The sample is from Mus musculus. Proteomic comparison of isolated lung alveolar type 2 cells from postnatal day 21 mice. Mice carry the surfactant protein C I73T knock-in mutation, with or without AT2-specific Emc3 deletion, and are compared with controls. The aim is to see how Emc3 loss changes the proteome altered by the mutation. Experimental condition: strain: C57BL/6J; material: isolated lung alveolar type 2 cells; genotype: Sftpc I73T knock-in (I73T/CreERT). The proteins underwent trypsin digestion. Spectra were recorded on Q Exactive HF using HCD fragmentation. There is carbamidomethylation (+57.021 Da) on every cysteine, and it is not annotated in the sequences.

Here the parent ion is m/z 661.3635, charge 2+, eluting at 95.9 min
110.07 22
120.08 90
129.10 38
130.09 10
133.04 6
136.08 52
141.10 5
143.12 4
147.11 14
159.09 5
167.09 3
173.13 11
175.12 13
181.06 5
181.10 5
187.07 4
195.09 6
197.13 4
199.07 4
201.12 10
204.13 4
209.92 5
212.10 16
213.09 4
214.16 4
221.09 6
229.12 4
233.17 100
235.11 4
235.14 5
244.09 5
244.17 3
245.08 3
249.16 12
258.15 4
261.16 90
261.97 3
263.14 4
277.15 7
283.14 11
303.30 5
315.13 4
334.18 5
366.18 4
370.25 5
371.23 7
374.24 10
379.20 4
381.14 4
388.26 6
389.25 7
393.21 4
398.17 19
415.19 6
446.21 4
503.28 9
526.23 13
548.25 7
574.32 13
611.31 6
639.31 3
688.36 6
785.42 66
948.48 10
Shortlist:
* IFLYPNADQLK: confident, 99%
Mods: none
Molecular formula: C63H96N14O17
Monoisotopic mass: 1320.7078 Da
Error: +3.5 ppm
Explained intensity: 75%
Backbone bonds with an ion: 8 of 10
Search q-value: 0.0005
From protein: Mitochondrial intermediate peptidase (Mipep, A6H611)
Position in protein: 268-278
Order not fixed by the main ion series: I1-F2, Q9-L10
What each peak is:
F immonium	120.08
y1-H2O	129.10
y1-NH3	130.09
Y immonium	136.08
y1	147.11
int(AD)	187.07
int(PN)	212.10
a2	233.17
int(DQ)	244.09
int(LY-CO)	249.16
b2	261.16
int(LY)	277.15
int(PNA)	283.14
int(ADQ)	315.13
y3-H2O	370.25
y3-NH3	371.23
b3	374.24
y3	388.26
y7(2+)	393.21
int(PNAD)	398.17
int(YPNA)	446.21
y4	503.28
int(PNADQ)	526.23
y5	574.32
int(PNADQL)	639.31
y6	688.36
y7	785.42
y8	948.48